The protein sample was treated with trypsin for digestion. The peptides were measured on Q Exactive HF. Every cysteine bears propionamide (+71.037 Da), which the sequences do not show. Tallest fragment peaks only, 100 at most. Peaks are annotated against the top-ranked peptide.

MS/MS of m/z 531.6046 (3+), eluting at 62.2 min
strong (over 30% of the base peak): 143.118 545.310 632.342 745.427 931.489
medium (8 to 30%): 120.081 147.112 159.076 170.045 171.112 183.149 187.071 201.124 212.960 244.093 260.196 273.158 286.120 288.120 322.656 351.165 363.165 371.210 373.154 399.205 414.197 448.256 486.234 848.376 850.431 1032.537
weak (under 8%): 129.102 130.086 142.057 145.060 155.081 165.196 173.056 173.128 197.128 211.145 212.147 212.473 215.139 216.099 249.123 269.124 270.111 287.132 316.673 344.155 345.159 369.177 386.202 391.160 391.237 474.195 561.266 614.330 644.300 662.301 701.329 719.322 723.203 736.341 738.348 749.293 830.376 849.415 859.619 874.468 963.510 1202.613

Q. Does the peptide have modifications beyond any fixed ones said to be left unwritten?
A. Yes, namely deamidation on N3.

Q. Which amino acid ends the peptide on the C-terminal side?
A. Lysine, written K.

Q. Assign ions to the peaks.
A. imm F (120.081), y1-H2O (129.102), y1-NH3 (130.086), a2 (143.118), N[+0.9840]G-CO internal (145.060), y1 (147.112), PG internal (155.081), TG internal (159.076), b2 (171.112), N[+0.9840]G internal (173.056), IS-CO internal (173.128), AN[+0.9840] internal (187.071), IS internal (201.124), AN[+0.9840]G internal (244.093), FT internal (249.123), y2 (260.196), y5++ (273.158), PGM internal (286.120), TGE internal (288.120), y6++ (316.673), SPGM internal (373.154), a5 (386.202), N[+0.9840]GAF internal (391.160), y3 (391.237), PGMI internal (399.205), b5 (414.197), y4 (448.256), y5 (545.310), b6 (561.266), y6-H2O (614.330), y6 (632.342), b7-H2O (644.300), b8-H2O (701.329), y7 (745.427), b9 (848.376), y8 (874.468), y9 (931.489), y10 (1032.537)

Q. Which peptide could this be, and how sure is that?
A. VAN[+0.9840]GAFTGEISPGMIK
Confidence in the match: fairly high, 95%
Runners-up: nothing close